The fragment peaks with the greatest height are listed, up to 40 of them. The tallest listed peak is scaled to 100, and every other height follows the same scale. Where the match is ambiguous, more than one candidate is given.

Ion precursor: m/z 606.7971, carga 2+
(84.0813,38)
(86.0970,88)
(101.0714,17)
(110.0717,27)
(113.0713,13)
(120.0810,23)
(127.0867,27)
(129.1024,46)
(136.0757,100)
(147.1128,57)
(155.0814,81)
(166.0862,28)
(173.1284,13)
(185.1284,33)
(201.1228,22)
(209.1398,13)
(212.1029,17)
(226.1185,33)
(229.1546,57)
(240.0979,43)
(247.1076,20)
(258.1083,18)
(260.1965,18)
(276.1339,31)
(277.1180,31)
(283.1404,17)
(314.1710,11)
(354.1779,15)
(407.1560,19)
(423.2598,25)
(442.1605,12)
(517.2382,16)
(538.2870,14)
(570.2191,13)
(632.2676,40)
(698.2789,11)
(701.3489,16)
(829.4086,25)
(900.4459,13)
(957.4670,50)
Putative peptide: GTPGAGAYDYIK
Probability correct: 0.99
PTMs: none; Monoisotopic mass: 1211.5823 Da; Species: Saccharomyces cerevisiae; Neutral mass: 1211.580 Da; Peptide ends: one end was not made by the enzyme; Residues whose order the peaks leave open: G1-P3, G6-A7
Ion assignments:
136.08,imm. Y
86.10,imm. L/I
147.11,y1
957.47,y9
129.10,y1-H2O
84.08,imm. K-NH3
226.12,int. PGA
423.26,y3
829.41,y7
407.16,int. GAYD
260.20,y2
283.14,int. PGAG
701.35,y5
517.24,int. PGAGAY
354.18,int. PGAGA
538.29,y4
900.45,y8
442.16,int. YDY

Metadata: Taxonomy: Saccharomyces cerevisiae. The sample: medium: YPD. Digestion: trypsin. The mass spectrometer used for acquisition was Q Exactive HF.